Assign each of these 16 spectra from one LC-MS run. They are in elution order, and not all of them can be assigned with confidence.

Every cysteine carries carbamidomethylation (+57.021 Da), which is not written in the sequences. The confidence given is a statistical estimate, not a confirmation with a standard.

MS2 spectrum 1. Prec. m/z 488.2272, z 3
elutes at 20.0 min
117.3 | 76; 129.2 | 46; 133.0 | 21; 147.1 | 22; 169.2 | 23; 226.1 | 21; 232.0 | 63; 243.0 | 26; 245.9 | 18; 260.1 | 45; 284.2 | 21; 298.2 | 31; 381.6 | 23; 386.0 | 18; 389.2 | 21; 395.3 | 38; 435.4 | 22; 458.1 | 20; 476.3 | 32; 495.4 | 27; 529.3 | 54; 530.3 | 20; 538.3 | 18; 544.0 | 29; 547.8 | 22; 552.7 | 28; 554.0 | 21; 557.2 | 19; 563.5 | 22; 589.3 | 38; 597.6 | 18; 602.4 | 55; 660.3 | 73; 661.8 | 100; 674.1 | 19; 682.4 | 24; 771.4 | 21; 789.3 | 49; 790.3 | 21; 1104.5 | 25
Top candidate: VCVDTVEAGHM[Oxidation]TK (secure)
Marked peaks: y6 (660.3) | a2 (232.0) | y11²⁺ (602.4) | y7 (789.3) | y1-H2O (129.2) | b2 (260.1) | y5 (589.3) | y3 or y7²⁺ (395.3) | y10²⁺ (552.7) | y9²⁺ (495.4) | y10 (1104.5) | y12²⁺ (682.4) | y1 (147.1) | y7-H2O (771.4) | y7+i (790.3) | b5-H2O (557.2)

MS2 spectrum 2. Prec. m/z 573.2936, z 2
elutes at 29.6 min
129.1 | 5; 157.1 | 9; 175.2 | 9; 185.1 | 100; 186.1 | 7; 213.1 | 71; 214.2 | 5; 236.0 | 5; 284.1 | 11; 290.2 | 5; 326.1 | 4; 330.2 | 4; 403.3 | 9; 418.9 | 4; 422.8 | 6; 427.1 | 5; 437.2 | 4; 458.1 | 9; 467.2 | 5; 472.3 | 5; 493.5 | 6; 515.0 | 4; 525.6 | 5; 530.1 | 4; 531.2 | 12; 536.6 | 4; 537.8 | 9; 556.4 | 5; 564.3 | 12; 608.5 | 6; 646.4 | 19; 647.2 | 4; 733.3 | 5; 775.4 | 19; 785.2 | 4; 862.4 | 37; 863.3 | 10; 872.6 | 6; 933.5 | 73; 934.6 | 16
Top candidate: VLASEDQIDR (secure)
Marked peaks: a2 (185.1) | y8 (933.5) | b2 (213.1) | y7 (862.4) | y6 (775.4) | y5 (646.4) | y8+i (934.6) | y4 (531.2) | prec-H2O²⁺ (564.3) | b3 (284.1) | y7+i (863.3) | y1 (175.2) | y3 (403.3) | y1-H2O (157.1) | a5 (472.3) | y8²⁺ (467.2) | y2 (290.2) | y5+i (647.2)

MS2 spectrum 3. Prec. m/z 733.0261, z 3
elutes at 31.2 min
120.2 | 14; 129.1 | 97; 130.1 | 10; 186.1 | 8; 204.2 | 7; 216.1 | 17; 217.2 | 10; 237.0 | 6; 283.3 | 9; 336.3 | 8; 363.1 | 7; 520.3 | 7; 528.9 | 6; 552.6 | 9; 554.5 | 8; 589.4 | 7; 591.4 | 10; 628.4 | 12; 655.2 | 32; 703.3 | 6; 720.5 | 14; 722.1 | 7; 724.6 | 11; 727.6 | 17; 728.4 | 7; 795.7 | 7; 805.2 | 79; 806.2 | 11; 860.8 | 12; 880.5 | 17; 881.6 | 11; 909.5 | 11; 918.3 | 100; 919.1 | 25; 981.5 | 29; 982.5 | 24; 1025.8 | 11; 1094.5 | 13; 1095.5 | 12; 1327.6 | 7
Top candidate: FSKPEPGKTMITCEATSQGK (secure)
Marked peaks: y17²⁺ (918.3) | y1-H2O (129.1) | y15²⁺ (805.2) | y18³⁺ (655.2) | y9 (981.5) | y8 (880.5) | imm. F (120.2) | y7 (720.5) | y10 (1094.5) | y10+i (1095.5) | y19²⁺ (1025.8) | y8+i (881.6) | y6 (591.4) | b10²⁺ (552.6) | y5 (520.3) | b5 (589.4) | y2 (204.2)

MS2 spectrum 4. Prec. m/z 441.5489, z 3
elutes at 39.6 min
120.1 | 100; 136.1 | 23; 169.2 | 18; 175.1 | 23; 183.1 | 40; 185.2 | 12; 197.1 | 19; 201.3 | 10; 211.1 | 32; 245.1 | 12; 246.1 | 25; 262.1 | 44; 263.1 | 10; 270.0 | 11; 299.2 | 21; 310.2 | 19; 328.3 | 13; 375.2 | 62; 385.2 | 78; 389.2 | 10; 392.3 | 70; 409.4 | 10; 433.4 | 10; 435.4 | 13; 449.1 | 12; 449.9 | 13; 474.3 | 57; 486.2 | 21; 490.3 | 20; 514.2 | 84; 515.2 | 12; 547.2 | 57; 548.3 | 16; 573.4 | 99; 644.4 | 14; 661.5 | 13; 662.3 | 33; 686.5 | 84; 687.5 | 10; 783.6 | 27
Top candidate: RLDEFDGDISR (secure)
Marked peaks: imm. F (120.1) | b4 (514.2) | b3 (385.2) | y3 (375.2) | y5 (547.2) | y2 (262.1) | y6 (662.3) | y1 (175.1) | a4 (486.2) | y4 (490.3) | y5+i (548.3) | b4+i (515.2) | y2-NH3 (245.1) | b2 (270.0)

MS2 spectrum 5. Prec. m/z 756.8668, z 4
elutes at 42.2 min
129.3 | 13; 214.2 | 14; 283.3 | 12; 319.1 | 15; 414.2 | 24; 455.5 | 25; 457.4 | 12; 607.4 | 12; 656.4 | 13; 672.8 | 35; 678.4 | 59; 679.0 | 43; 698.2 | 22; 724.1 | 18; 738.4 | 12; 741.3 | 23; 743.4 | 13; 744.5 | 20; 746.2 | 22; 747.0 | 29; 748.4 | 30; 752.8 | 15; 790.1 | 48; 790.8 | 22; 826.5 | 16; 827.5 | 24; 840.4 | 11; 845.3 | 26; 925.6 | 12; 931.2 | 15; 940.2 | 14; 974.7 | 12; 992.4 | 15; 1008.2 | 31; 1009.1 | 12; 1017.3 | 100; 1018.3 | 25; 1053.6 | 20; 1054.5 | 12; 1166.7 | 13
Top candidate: AADKASAETM[Oxidation]PGSNVSPEVLGAVQNQHSGR (probable)
Marked peaks: y20²⁺ (1017.3) | y20³⁺ (678.4) | y15²⁺ (790.1) | y20-H2O²⁺ (1008.2) | b9 (845.3) | y6 (698.2) | y10 (1053.6) | b8 (744.5) | b15²⁺ (724.1) | y7 (826.5) | b10 (992.4) | y3 (319.1) | y18²⁺ (940.2) | y2-H2O (214.2) | y11 (1166.7) | b5 (457.4) | y10+i (1054.5) | y8 (925.6)

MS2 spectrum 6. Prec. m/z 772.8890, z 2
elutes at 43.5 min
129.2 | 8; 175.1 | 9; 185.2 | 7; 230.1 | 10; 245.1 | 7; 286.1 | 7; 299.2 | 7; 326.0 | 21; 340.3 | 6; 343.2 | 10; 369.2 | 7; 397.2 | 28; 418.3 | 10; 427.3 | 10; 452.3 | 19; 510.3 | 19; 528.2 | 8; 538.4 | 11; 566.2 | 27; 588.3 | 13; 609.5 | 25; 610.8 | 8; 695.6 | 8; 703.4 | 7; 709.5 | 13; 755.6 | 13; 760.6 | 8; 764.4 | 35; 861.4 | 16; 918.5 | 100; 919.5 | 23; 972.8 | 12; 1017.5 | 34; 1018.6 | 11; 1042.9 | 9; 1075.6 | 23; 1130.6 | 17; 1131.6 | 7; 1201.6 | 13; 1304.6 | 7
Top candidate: GGAGTALVGSADQVADR (secure)
Marked peaks: y9 (918.5) | y10 (1017.5) | b6-H2O (397.2) | b8-H2O (609.5) | y9+i (919.5) | b5-H2O (326.0) | b7-H2O (510.3) | y11 (1130.6) | y8 (861.4) | y5 (588.3) | y12 (1201.6) | y10+i (1018.6) | y3-H2O (343.2) | y1 (175.1) | b7 (528.2) | y6 (703.4) | y11+i (1131.6)

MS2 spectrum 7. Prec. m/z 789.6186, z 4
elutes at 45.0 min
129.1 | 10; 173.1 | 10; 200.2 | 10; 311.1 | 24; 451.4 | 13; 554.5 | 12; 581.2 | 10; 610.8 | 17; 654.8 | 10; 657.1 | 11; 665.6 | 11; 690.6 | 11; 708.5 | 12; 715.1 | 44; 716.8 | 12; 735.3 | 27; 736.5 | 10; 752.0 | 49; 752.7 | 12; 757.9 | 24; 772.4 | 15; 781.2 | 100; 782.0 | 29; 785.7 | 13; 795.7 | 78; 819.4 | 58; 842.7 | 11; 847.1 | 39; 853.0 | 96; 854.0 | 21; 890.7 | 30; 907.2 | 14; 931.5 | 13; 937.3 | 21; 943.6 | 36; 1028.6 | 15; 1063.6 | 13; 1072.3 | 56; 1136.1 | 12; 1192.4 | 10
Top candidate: EAQGTLTALQSENENHPDIADRASSETDR (secure)
Marked peaks: y23³⁺ (853.0) | y21³⁺ (795.7) | y22³⁺ (819.4) | y19²⁺ (1072.3) | y19³⁺ (715.1) | y26³⁺ (943.6) | y24³⁺ (890.7) | b3-H2O (311.1) | y20³⁺ (757.9) | y11²⁺ (610.8) | y18²⁺ (1028.6) | b8 (772.4) | y16²⁺ (907.2) | y20²⁺ (1136.1) | y10²⁺ (554.5) | y13²⁺ (716.8) | y15²⁺ (842.7) | a2 (173.1) | y21²⁺ (1192.4)

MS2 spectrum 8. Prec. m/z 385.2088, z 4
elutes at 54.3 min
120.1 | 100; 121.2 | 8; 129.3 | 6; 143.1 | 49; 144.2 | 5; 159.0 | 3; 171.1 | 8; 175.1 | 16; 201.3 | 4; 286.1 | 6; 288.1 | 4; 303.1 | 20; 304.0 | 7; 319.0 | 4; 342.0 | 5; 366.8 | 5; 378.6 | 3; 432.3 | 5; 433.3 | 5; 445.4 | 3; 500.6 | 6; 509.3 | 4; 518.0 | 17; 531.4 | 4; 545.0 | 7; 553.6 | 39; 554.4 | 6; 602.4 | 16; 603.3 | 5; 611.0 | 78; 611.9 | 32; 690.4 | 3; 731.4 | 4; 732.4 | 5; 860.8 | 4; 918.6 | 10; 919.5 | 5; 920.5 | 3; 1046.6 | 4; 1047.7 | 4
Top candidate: FGLDAFRAEVEKR (secure)
Marked peaks: imm. F (120.1) | y10²⁺ (611.0) | y9²⁺ (553.6) | y2 (303.1) | y8²⁺ (518.0) | y1 (175.1) | y3 (432.3) | y6 (731.4) | y4 (531.4) | y11³⁺ (445.4)

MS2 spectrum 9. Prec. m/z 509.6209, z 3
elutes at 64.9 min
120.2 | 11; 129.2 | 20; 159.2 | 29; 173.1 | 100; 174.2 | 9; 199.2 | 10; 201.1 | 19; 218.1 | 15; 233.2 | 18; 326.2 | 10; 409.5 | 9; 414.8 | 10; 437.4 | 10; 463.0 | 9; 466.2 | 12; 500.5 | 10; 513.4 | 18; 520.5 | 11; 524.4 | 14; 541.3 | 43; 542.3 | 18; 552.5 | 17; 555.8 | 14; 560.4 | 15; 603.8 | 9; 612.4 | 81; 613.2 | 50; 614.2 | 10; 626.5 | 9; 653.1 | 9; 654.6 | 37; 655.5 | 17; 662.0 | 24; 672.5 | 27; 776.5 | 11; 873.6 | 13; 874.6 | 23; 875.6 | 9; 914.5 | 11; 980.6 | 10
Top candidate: RITAVIPYFGYAR (secure)
Marked peaks: b5 (541.3) | b6 (654.6) | a1 (129.2) | a5 (513.4) | b5+i (542.3) | b6+i (655.5) | b5-NH3 (524.4) | y7 (873.6) | y4 (466.2) | y6 (776.5) | b8 (914.5) | imm. F (120.2) | y7²⁺ (437.4)

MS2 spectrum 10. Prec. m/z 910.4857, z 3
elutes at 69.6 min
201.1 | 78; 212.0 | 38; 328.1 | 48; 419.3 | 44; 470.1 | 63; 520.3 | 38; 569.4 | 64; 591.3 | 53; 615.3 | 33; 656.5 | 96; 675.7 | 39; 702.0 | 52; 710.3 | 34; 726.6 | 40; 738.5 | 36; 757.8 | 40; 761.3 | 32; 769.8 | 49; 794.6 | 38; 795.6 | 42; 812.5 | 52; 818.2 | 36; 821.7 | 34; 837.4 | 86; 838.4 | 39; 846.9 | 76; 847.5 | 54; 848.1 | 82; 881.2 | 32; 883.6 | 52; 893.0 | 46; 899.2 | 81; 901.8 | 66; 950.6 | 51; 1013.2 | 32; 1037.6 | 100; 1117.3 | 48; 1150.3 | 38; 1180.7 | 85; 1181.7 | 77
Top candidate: ARNPEAVVISPGPCTPAEAGVSLPAIR (probable)
Marked peaks: b10 or b21²⁺ (1037.6) | y6 (656.5) | b8 (837.4) | y12 (1180.7) | y12+i (1181.7) | y17²⁺ (846.9) | y5 (569.4) | y8 (812.5) | y9 (883.6) | b9 (950.6) | y15²⁺ (769.8) | b8²⁺ (419.3) | b8+i (838.4) | b7 (738.5)

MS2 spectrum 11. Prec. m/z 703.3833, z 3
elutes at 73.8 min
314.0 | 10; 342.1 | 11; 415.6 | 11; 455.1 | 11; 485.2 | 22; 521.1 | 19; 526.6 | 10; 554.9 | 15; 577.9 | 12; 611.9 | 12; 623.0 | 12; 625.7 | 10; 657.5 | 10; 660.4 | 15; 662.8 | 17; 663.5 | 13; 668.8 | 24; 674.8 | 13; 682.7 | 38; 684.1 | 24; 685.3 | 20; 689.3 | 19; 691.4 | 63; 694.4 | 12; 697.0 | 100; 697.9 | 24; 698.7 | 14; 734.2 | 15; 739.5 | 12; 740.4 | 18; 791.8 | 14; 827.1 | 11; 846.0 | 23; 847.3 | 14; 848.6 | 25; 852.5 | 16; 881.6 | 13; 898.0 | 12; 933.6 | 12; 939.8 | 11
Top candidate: AEIVIDAVARPDAIDAELAR (probable)
Marked peaks: y16²⁺ (848.6) | y15²⁺ (791.8) | y17²⁺ (898.0) | b7-H2O (694.4) | b3 (314.0)

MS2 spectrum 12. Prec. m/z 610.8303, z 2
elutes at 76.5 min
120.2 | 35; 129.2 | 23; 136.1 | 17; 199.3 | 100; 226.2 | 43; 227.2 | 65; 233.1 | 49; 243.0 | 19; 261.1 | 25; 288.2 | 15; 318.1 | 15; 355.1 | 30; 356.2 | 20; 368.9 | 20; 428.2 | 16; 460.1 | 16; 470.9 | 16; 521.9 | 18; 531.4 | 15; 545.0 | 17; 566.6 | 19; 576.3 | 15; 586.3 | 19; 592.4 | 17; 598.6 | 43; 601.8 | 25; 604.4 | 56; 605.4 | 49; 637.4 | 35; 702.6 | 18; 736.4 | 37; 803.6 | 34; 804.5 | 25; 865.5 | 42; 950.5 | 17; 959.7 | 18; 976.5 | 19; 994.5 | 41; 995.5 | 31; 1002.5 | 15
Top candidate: LLEEVDRFSL (secure)
Marked peaks: a2 (199.3) | b2 (227.2) | y7 (865.5) | y8 (994.5) | y6 (736.4) | imm. F (120.2) | y5 (637.4) | y8+i (995.5) | prec-H2O²⁺ (601.8) | b3 (356.2) | y6²⁺ (368.9) | y8-H2O (976.5) | b7²⁺ (428.2) | b8 (1002.5)

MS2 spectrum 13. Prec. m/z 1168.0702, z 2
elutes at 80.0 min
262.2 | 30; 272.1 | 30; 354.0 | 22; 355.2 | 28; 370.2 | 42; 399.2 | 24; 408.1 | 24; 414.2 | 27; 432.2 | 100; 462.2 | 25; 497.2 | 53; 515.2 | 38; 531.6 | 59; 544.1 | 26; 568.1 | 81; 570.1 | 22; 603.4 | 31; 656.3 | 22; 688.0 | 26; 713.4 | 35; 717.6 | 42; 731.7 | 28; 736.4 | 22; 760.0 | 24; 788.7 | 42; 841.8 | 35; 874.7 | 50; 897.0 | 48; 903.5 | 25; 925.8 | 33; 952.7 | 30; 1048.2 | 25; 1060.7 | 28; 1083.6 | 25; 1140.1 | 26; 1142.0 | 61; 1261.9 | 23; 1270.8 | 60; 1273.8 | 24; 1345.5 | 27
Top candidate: TAAEAAGSGDFSPLWSGQAVGLSR (probable)
Marked peaks: y4 (432.2) | y12 (1270.8) | y5 (531.6) | b6-H2O (497.2) | y9 (874.7) | b6 (515.2) | y2 (262.2) | b4-H2O (355.2) | y10 (1060.7) | y4-H2O (414.2)

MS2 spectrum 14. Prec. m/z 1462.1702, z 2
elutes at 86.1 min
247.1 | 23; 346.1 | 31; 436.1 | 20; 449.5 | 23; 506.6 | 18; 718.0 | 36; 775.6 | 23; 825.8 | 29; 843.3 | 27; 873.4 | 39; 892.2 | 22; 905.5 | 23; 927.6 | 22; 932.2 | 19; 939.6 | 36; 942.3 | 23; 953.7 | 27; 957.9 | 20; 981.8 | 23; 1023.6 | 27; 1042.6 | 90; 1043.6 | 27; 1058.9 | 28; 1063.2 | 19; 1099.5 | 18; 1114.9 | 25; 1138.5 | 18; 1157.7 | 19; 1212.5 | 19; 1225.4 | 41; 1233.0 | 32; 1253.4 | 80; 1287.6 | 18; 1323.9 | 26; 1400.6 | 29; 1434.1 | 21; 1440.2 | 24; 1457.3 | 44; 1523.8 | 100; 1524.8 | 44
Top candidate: TEDDGFQYEAMIPIEAAPAQGAEGGEVK (uncertain)
Marked peaks: y16 (1523.8) | y11 (1042.6) | y16+i (1524.8) | b3 (346.1) | b12 (1400.6) | y11+i (1043.6) | y10-H2O (927.6) | b10-H2O (1138.5) | b11 (1287.6)

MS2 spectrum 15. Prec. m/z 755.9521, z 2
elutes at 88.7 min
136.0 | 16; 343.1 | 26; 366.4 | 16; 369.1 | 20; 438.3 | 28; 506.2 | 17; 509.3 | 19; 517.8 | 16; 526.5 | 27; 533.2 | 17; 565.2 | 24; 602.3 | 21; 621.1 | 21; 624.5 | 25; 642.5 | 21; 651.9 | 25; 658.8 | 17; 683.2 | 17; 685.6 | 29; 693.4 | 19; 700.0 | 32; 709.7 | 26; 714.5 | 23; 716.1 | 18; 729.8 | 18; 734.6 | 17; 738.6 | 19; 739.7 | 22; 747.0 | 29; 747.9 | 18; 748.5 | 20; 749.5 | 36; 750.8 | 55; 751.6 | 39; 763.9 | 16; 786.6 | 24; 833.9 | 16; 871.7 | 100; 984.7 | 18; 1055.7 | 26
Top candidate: GTLALALADGGVLLAR (probable)
Marked peaks: y9 (871.7) | prec-H2O²⁺ (747.0) | y7 (685.6) | b5-H2O (438.3) | b4 (343.1) | y11 (1055.7) | b8-H2O (693.4) | b6-H2O (509.3) | y10 (984.7)

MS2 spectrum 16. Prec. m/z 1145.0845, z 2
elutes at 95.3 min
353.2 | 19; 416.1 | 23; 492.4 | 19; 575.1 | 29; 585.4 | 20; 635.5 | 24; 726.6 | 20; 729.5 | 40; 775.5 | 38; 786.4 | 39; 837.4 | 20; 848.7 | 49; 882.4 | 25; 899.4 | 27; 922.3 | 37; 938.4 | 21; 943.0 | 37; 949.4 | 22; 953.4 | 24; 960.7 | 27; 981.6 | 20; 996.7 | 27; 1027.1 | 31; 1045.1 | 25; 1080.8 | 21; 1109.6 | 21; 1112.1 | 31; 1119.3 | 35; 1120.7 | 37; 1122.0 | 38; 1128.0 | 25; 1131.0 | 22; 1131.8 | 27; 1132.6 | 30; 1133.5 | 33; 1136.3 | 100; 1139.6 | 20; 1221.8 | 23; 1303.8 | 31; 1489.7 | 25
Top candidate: VGDINGMLGEPAWTPIQYVTK (probable)
Marked peaks: prec-H2O²⁺ (1136.3) | y7 (848.7) | y11 (1303.8) | y13 (1489.7) | y17²⁺ (953.4) | y8 (949.4) | y4-H2O (492.4)

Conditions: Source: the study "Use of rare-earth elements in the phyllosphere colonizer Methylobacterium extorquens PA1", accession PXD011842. organism=Methylorubrum extorquens PA1. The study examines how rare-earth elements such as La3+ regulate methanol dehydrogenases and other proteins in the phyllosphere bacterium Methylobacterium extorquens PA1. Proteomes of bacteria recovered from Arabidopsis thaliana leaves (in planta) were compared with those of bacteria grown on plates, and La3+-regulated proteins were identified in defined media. Sample details: strain: PA1; material: bacterial cells; setting: in planta (Arabidopsis thaliana phyllosphere). The peptides result from digestion with trypsin. Instrument used: Orbitrap Fusion. Fragmentation used: HCD. MS2 resolution: low (0.5 m/z tolerance).